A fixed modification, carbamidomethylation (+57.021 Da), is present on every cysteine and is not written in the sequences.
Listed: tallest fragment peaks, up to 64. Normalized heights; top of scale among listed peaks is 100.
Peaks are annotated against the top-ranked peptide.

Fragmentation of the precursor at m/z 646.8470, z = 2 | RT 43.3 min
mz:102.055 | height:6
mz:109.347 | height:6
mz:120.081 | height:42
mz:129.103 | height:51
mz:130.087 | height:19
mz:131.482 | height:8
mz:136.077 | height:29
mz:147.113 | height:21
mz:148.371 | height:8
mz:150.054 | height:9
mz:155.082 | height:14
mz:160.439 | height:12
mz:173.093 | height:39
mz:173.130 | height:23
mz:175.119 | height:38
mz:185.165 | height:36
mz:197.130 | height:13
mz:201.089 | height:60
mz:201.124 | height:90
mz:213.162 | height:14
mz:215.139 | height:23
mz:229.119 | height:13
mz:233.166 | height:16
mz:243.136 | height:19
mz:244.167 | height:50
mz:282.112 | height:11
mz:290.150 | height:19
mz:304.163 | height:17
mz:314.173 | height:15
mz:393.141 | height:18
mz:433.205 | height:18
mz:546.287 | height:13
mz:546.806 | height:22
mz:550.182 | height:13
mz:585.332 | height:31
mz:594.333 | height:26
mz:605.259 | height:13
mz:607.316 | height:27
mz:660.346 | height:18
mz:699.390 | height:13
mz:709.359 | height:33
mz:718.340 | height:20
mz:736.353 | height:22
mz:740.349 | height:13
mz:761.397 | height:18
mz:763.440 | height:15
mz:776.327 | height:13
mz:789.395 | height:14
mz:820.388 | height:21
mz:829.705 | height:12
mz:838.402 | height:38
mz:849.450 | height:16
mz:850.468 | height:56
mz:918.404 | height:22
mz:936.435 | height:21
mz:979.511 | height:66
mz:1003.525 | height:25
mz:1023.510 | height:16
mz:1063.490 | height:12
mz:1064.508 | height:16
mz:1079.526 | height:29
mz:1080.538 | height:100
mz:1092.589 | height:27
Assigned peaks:
y_1 +K: 147.11
y_2 +P: 244.17
y_6: 763.44
y_7 +S: 850.47
y_8 +E: 979.51
y_9 +I: 1092.59
y_9++: 546.81
b_2 +AE: 201.09
b_3 +I: 314.17
b_8: 936.44
y_1-H2O: 129.10
y_1-NH3: 130.09
a_2: 173.09
immonium E: 102.06
immonium Y: 136.08
Top candidate: AEIESYKDLPK
Estimated confidence: 99%
Other possibilities: none
Mods: none
Monoisotopic mass: 1291.6660 Da
Precursor mass error: +10.4 ppm
Bond coverage: 7 of 10
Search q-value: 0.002
Order not fixed by the main ion series: A1-E2, Y6-D8

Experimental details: Proteolysis: trypsin. Fragmentation: HCD; instrument: Orbitrap Fusion Lumos.